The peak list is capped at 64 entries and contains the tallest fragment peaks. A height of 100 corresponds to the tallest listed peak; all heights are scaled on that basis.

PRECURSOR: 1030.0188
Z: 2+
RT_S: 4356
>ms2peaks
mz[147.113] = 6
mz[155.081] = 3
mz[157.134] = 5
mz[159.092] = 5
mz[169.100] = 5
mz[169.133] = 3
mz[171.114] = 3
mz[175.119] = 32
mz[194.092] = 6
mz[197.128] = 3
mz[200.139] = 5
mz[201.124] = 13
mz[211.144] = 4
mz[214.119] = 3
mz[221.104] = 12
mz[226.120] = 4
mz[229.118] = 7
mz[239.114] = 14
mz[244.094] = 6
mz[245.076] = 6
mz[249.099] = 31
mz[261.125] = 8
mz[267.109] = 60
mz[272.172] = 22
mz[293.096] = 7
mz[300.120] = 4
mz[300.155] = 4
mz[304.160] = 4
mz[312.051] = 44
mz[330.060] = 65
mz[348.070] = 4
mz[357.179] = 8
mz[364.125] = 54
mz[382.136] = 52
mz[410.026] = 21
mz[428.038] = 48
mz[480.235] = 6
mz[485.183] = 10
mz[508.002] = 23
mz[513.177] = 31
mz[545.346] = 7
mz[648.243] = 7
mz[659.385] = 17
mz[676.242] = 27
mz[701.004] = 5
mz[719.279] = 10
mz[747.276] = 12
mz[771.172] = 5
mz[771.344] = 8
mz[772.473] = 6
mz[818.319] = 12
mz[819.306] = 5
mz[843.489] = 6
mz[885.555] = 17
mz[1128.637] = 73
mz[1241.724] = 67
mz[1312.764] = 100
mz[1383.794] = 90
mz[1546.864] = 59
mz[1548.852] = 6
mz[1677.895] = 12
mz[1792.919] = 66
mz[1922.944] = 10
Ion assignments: 175.119 = y1 +R, 304.160 = y2 +E, 545.346 = y4 +KL, 659.385 = y5 +N, 772.473 = y6 +I, 885.555 = y7 +L, 1128.637 = y9 +NE, 1241.724 = y10 +I, 1312.764 = y11 +A, 1383.794 = y12 +A, 1546.864 = y13 +Y, 1677.895 = y14 +M, 1792.919 = y15 +D, 267.109 = b2 +HE, 382.136 = b3 +D, 513.177 = b4 +M, 676.242 = b5 +Y, 747.276 = b6 +A, 818.319 = b7 +A, 249.099 = b2-H2O, 364.125 = b3-H2O, 239.114 = a2, 485.183 = a4, 648.243 = a5, 719.279 = a6, 244.094 = int NE, 245.076 = int ED, 357.179 = int INE
Likeliest peptide: HEDMYAAINELINKLER
Est. probability: 0.99
Modifications: none | Elemental formula: C89H143N25O29S | Theoretical neutral mass: 2058.0204 Da | Intensity explained: 70% | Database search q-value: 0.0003 | Measured neutral mass: 2058.023 Da

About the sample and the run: Cleaved with trypsin.